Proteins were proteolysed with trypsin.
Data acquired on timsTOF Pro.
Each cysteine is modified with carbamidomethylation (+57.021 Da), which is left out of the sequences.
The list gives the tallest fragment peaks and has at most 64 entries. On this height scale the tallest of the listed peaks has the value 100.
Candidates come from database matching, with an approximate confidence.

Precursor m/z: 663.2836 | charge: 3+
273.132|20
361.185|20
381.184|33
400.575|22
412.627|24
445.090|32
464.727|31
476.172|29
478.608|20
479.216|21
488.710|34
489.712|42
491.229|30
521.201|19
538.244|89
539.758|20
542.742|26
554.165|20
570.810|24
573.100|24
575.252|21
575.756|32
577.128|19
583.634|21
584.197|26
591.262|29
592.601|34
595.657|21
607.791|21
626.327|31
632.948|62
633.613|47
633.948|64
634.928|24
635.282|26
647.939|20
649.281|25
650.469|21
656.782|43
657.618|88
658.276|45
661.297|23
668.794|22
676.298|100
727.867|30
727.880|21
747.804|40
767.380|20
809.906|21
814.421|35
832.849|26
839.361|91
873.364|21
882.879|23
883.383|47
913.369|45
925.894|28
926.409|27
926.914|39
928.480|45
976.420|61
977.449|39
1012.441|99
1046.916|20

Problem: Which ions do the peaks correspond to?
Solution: [(361.19, "y3 +EGR"), (676.30, "y5 +WE"), (839.36, "y6 +Y"), (976.42, "y7 +H"), (488.71, "y7²⁺"), (538.24, "y8²⁺ +V"), (747.80, "y12²⁺"), (832.85, "y14²⁺ +GI"), (925.89, "y16²⁺ +SV"), (381.18, "b4"), (913.37, "b9"), (1012.44, "b10 +V"), (575.25, "b11²⁺ +H"), (656.78, "b12²⁺ +Y"), (658.28, "y5-H2O"), (873.36, "y15-H2O²⁺"), (657.62, "precursor-NH3³⁺")]

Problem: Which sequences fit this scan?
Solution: HSVGICGSDVHYWEEGR - 0.99